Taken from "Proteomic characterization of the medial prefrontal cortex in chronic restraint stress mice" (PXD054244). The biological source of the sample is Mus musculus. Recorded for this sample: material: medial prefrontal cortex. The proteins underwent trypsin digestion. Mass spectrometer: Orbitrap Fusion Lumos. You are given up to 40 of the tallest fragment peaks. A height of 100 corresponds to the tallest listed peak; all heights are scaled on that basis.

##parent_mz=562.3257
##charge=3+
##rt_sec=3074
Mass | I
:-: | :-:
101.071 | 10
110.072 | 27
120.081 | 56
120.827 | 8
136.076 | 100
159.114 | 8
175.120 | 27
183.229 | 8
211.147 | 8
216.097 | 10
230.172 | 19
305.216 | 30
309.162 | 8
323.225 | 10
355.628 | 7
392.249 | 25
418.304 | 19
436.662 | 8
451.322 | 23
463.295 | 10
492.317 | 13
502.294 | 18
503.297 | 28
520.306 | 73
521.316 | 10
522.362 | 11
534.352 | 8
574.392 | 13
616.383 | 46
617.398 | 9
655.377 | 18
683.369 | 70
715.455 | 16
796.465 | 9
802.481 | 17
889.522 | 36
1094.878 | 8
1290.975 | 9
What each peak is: y1 175.120, y4 503.297, y5 616.383, y6 715.455, y7 802.481, y8 889.522, b1 392.249, b2 520.306, b3 683.369, b4 796.465, b2-H2O 502.294, a2 492.317, a3 655.377, internal SQ 216.097, Imm-Q 101.071, Imm-Y 136.076, cleaved tag 305.216
What it could be:
- (+304.21)-SQYLSSVLSQIR	firm, 99%
Modifications: a TMTpro tag on the N-terminus
Elemental formula: C68[13C]7H126N18[15N]2O23
Monoisotopic mass: 1683.9480 Da
Stretches of unproven order: S9-I11